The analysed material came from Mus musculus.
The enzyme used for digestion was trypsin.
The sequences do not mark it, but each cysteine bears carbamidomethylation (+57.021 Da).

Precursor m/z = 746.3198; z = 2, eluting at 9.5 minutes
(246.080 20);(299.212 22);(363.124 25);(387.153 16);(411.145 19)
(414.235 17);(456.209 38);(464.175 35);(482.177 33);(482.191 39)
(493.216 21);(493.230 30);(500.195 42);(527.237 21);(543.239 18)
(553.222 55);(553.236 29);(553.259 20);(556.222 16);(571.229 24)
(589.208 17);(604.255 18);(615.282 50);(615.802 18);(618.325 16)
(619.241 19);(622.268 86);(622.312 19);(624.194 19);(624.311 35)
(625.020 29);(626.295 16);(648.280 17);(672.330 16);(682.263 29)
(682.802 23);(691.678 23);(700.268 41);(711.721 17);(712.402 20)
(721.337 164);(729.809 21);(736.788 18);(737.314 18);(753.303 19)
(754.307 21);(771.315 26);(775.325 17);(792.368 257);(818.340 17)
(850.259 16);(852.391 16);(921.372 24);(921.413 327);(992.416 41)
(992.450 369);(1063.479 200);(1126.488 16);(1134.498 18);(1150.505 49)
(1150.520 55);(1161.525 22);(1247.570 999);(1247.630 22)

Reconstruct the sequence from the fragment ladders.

With a charge of 2+, the precursor at m/z 746.3198 amounts to 1490.625 Da as a neutral molecule.

y ladder from the C-terminus, baseline water + proton = 19.018:
y? 493.216: +474.198 = a gap, not read here
y? 622.268: +129.052 = E
y? 721.337: +99.069 = V
y? 792.368: +71.031 = A
y? 921.413: +129.045 = E
y? 992.450: +71.037 = A
y? 1063.479: +71.029 = A
y? 1150.520: +87.041 = S
y? 1247.570: +97.050 = P
What is left from the last y ion to MH+: 244.06 = a mass that would fit D + E

b-ion series, N-terminus onward, starting at 1.007 (a proton):
b? 500.195: +499.188 = a gap, not read here
b? 571.229: +71.034 = A
b? 700.268: +129.039 = E
b? 771.315: +71.047 = A

From these steps alone: <gap 244.06>PSAAEAVE<gap 474.198>.

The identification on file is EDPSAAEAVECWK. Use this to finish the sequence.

Gap 244.06 -> ED (244.070)
Gap 474.198 -> C(+57.02)WK (474.205)
Calculated mass 1490.635 Da; observed 1490.625 Da.

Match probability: 99%
Marked peaks: 1247.570 (y11), 992.450 (y8), 921.413 (y7), 792.368 (y6), 1063.479 (y9), 721.337 (y5), 622.268 (y4), 1150.520 (y10), 553.222 (b6-H2O), 615.282 (y11-H2O^2), 500.195 (b5), 700.268 (b7), 482.191 (b5-H2O), 456.209 (internal PSAAE), 682.263 (b7-H2O), 771.315 (b8), 571.229 (b6), 493.216 (y3), 411.145 (b4-H2O), 753.303 (b8-H2O), 604.255 (y4-H2O), 737.314 (precursor-H2O^2), 543.239 (a6)